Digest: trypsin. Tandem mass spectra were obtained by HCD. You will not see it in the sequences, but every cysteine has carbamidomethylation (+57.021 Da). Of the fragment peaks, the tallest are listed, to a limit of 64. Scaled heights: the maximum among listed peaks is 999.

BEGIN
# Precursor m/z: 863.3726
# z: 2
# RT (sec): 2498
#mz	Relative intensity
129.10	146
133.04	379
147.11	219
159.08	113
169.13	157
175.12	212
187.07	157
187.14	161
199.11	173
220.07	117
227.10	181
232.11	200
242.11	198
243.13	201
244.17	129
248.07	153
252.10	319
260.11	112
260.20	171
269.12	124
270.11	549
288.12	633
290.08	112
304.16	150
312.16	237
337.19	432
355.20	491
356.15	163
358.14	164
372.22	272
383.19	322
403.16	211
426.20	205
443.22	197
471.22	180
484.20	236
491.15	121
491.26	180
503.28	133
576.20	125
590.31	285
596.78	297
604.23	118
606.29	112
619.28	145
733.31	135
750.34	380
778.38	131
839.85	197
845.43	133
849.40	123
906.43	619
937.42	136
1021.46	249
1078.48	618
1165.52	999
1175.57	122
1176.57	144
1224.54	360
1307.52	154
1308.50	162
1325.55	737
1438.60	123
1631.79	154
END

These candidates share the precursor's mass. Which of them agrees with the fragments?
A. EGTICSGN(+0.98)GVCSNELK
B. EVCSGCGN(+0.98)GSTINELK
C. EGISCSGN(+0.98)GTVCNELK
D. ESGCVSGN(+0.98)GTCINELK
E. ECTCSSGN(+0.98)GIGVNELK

Result: A, EGTICSGN(+0.98)GVCSNELK. b and y ions matched to peaks: 12 for A, 3 for B, 4 for C, 3 for D and 5 for E.

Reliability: high
Labelled peaks:
129.10 → y1-H2O+
133.04 → Imm-C(cam)
147.11 → y1+
159.08 → a2+
187.07 → b2+
220.07 → internal-CS-CO
232.11 → internal-VC-CO
243.13 → internal-EL
248.07 → internal-CS
260.11 → internal-VC
260.20 → y2+
270.11 → b3-H2O+
288.12 → b3+
383.19 → b4-H2O+
491.15 → internal-CSNE
503.28 → y4+
590.31 → y5+
733.31 → y6-NH3+
750.34 → y6+
906.43 → y8+
1021.46 → y9+
1078.48 → y10+
1165.52 → y11+
1307.52 → y12-H2O+
1325.55 → y12+